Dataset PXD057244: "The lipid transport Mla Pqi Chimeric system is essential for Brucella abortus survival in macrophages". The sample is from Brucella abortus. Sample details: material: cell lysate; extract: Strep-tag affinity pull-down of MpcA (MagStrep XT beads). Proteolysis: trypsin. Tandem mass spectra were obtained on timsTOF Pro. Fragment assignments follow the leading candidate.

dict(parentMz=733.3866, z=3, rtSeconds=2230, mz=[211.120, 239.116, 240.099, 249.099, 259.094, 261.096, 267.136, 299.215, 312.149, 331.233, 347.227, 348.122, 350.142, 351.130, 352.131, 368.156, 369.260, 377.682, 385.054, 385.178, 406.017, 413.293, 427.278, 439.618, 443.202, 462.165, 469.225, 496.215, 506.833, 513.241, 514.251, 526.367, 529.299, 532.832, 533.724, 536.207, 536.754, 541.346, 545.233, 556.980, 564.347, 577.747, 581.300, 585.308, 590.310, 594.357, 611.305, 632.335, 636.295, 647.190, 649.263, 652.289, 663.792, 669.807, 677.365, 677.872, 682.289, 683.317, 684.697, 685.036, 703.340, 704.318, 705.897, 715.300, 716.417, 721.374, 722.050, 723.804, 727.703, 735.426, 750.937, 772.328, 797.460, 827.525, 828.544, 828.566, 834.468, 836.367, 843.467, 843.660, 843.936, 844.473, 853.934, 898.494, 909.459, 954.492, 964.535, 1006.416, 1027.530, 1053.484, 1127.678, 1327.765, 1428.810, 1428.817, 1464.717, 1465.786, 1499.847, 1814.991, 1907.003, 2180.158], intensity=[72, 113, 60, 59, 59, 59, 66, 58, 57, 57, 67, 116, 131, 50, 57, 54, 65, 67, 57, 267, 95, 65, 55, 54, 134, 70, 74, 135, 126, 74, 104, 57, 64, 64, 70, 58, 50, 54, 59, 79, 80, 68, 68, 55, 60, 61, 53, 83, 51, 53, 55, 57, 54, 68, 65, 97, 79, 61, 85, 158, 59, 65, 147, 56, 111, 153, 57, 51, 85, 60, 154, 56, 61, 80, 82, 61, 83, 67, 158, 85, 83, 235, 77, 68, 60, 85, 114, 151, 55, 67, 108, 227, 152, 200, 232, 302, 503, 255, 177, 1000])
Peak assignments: {"b2-H2O": 239.116, "b2-NH3": 240.099, "y3": 331.233, "b3-NH3": 368.156, "b3": 385.178, "int(QQW)": 443.202, "b4-NH3": 496.215, "y10(2+)": 506.833, "b4": 513.241, "y11(2+)": 564.347, "b5-NH3": 682.289, "y14-H2O(2+)": 705.897, "precursor-NH3(3+)": 727.703, "y8": 827.525, "y16-H2O(2+)": 834.468, "y16(2+)": 843.467, "y17-H2O(2+)": 898.494, "b9-H2O": 1053.484, "y11": 1127.678, "y13": 1327.765, "y14": 1428.810, "y15": 1499.847}
Call: QQQQWATAEDGKAALLQIAK, 90%
PTMs: none
Error: -5.1 ppm
Explained intensity: 27%
From protein: Twin-arginine translocation signal domain protein (BruAb1_0518, Q57EM5)
Taxon: Brucella abortus
Residues whose order the peaks leave open: A8-E9, G11-K12, A13-Q17, I18-K20